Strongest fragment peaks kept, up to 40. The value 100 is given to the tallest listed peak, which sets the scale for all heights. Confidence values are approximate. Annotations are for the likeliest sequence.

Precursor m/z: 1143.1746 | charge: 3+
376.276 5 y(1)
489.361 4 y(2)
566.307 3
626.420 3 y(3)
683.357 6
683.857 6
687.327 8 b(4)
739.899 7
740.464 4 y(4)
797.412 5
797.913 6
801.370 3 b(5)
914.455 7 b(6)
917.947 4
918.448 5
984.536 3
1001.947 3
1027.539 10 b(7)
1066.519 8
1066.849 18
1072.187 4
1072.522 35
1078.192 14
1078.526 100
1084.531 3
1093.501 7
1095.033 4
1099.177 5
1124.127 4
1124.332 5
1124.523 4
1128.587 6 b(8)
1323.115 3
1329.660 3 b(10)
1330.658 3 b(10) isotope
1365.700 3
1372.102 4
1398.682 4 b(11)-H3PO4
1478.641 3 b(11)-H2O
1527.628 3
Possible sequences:
  [+229.1629]-NNNDNILTSNS[+79.9663]GSDDIS[+79.9663]FFENNHIK[+229.1629]	0.30
  [+229.1629]-NNNDNILTSNS[+79.9663]GS[+79.9663]DDISFFENNHIK[+229.1629]	0.30
  [+229.1629]-NNNDNILTSNSGS[+79.9663]DDIS[+79.9663]FFENNHIK[+229.1629]	0.20
  [+229.1629]-NNNDNILTS[+79.9663]NSGS[+79.9663]DDISFFENNHIK[+229.1629]	0.05
  another sequence or form	0.15

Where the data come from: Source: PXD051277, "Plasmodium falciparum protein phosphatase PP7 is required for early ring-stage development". The sample was sourced from Plasmodium falciparum 3D7. Experimental condition: strain: 3D7 DiCre PP7-HA:loxP; material: schizonts (saponin-lysed parasite pellet); medium: RPMI 1640 with Albumax II in human erythrocytes; extract: SMOAC phosphopeptide enrichment, basic reversed-phase fractionation; tmt channels: vehicle (DMSO) vs rapamycin-induced PP7 disruption, 5 each; fraction: fraction 4. Digested with trypsin. Fragmentation by CID; spectra measured on Orbitrap Eclipse.